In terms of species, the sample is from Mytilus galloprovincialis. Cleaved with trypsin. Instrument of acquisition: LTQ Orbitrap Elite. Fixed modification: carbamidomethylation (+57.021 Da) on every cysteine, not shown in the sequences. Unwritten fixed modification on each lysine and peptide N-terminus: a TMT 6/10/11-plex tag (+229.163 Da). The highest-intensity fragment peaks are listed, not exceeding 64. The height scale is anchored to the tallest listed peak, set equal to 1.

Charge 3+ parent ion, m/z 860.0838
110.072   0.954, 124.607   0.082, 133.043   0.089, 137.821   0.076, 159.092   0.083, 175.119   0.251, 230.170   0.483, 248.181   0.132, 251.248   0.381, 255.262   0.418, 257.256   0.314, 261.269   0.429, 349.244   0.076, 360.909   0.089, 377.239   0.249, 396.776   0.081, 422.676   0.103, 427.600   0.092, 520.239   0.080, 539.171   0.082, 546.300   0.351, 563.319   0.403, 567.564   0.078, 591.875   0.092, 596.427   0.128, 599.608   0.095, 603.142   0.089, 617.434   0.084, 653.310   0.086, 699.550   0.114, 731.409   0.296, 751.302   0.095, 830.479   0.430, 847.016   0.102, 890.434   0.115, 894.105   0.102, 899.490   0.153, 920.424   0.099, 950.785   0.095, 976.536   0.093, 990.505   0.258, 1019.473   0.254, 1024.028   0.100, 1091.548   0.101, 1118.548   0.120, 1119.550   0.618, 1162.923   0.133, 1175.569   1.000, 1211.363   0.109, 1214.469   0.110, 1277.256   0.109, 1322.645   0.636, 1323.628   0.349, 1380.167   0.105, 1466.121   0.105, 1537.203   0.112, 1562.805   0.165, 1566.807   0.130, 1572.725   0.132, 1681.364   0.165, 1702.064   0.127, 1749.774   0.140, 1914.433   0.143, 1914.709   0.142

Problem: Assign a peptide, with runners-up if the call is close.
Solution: FWPAVCEHFGVEATGDQGSVR (99%)

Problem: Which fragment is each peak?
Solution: 1175.57 y12 | 110.07 H immonium | 1322.65 y13 | 1119.55 b7 | 230.17 cleaved tag | 830.48 b5 | 563.32 b2 | 546.30 y5 | 731.41 b4 | 990.51 b6 | 1019.47 y10 | 175.12 y1 | 377.24 b1 | 1118.55 y11 | 890.43 y9 | 133.04 C(cam) immonium | 653.31 y13-17^2 | 159.09 W immonium | 349.24 a1

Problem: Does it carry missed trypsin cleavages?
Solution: The peptide contains none.